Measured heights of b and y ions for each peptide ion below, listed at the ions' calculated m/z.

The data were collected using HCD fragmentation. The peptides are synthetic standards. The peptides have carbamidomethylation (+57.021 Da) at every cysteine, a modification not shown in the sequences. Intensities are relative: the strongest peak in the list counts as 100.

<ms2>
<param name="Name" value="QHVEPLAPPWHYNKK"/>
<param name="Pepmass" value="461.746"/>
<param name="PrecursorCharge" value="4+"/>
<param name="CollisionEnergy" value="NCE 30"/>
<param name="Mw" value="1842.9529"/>
<mz>147.113 247.622 266.125 275.208 296.148 352.690 357.191 365.193 389.251 438.230 450.915 486.756 494.236 535.283 552.314 570.801 591.289 689.373 704.373 775.410 875.452 972.505 1069.558</mz>
<rel>14 3 9 2 20 1 9 10 3 5 2 31 24 100 8 23 20 11 17 2 6 24 4</rel>
<label>"y1" "b4^2" "b2" "y2" "b5^2" "b6^2" "y8^3" "b3" "y3" "y6^2" "y11^3" "y7^2" "b4" "y8^2" "y4" "y9^2" "b5" "y5" "b6" "b7" "y6" "y7" "y8"</label>
</ms2>

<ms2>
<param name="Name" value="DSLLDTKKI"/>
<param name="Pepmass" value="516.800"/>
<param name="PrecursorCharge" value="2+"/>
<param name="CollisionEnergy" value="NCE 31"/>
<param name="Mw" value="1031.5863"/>
<mz>132.102 203.066 260.197 316.150 359.229 388.292 415.771 429.234 451.253 459.287 489.340 544.261 604.366 645.309 717.451 830.535 901.499 917.567</mz>
<rel>12 42 37 40 15 12 32 8 5 22 33 3 84 3 100 23 9 1</rel>
<label>"y1" "b2" "y2" "b3" "y6^2" "y3" "y7^2" "b4" "b8^2" "y8^2" "y4" "b5" "y5" "b6" "y6" "y7" "b8" "y8"</label>
</ms2>

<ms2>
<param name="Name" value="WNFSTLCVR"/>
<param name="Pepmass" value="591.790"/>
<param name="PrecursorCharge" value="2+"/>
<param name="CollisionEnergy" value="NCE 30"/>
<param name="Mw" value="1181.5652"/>
<mz>175.119 274.187 301.130 434.218 441.729 448.198 547.302 648.350 735.382 882.450 996.493 1008.461</mz>
<rel>10 7 45 26 1 6 29 39 77 100 40 1</rel>
<label>"y1" "y2" "b2" "y3" "y7^2" "b3" "y4" "y5" "y6" "y7" "y8" "b8"</label>
</ms2>